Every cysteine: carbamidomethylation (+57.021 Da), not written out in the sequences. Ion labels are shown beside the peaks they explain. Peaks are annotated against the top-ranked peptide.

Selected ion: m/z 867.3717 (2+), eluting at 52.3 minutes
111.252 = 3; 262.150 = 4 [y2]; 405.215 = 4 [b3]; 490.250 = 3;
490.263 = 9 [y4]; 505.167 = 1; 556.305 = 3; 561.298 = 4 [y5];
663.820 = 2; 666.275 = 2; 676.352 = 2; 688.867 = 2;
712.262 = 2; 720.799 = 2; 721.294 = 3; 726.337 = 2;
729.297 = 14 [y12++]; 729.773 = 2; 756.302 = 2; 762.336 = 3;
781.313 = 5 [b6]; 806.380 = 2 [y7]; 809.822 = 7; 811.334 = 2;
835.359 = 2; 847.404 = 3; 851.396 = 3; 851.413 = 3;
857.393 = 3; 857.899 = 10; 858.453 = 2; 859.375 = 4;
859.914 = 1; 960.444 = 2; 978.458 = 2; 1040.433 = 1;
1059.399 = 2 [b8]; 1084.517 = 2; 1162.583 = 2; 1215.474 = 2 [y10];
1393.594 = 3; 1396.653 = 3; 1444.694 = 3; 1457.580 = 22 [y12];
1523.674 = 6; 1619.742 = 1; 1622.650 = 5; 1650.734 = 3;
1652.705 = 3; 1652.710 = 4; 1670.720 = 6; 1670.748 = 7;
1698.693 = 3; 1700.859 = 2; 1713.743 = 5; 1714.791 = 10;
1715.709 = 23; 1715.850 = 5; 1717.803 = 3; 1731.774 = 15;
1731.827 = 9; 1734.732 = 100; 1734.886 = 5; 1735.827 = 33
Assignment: LYQNM[+15.9949]DM[+15.9949]MNADISR
Probability: 95%
PTMs: oxidation on M5 and oxidation on M7 | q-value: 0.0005 | Measured neutral mass: 1732.729 Da | Order not fixed by the main ion series: L1-Y2, M5-D6, D11-I12, S13-R14

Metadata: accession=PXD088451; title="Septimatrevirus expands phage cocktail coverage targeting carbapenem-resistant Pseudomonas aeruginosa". Septimatrevirus and Pbunavirus phages were isolated and characterized for host range against carbapenem-resistant Pseudomonas aeruginosa, cytotoxicity and cocktail stability. Proteomics was used to characterize a purified phage preparation (virion proteins); a single run is deposited. Proteolytic enzyme: trypsin. Acquisition was done on timsTOF HT.